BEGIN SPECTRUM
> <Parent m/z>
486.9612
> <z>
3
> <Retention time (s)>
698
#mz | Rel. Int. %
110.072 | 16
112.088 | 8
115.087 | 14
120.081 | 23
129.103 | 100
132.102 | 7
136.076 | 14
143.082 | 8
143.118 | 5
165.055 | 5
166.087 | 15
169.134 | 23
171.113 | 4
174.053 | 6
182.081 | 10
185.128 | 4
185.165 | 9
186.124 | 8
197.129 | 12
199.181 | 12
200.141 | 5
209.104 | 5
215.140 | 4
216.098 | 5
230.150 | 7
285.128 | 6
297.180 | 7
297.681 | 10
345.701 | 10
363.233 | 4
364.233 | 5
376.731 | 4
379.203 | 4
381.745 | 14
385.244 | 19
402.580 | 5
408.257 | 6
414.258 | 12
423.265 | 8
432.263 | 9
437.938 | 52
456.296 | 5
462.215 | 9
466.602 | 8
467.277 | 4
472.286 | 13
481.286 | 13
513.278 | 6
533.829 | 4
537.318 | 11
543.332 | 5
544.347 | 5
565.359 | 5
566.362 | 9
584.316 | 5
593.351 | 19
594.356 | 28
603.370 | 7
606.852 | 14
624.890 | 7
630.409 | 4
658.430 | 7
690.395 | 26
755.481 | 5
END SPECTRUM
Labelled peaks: 166.087 [y1], 690.395 [y6], 345.701 [y6²⁺], 537.318 [y10²⁺], 230.150 [b2], 385.244 [b7²⁺], 533.829 [b10²⁺], 606.852 [y11-NH3²⁺], 376.731 [b7-NH3²⁺], 603.370 [b11-NH3²⁺], 481.286 [precursor-NH3³⁺], 112.088 [imm(R-NH3)], 120.081 [imm(F)]
Best candidate: TKRGIGRPTVRAF
Reliability: 0.99
Other candidates: none in contention
Mods: none | Calculated mass: 1457.8579 Da | Error: +2.6 ppm | Intensity explained: 22% | Bonds covered: 5 of 12 | Protein match: Putative Vitamin B12 transporter BtuB (NITMOv2_1830, A0A0K2GBC1) | Residues: 166-178 | Taxon: Nitrospira moscoviensis

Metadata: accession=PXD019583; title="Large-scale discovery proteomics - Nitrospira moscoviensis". The biological material was derived from Nitrospira moscoviensis. Recorded for this sample: strain: M-1; genome: NZ_CP011801.1; material: cells; medium: NOB mineral salts medium with nitrite; setting: membrane bioreactor, steady state; extract: membrane protein fraction (DDM solubilised). Cleavage enzyme: chymotrypsin. What were the spectra measured on? Q Exactive.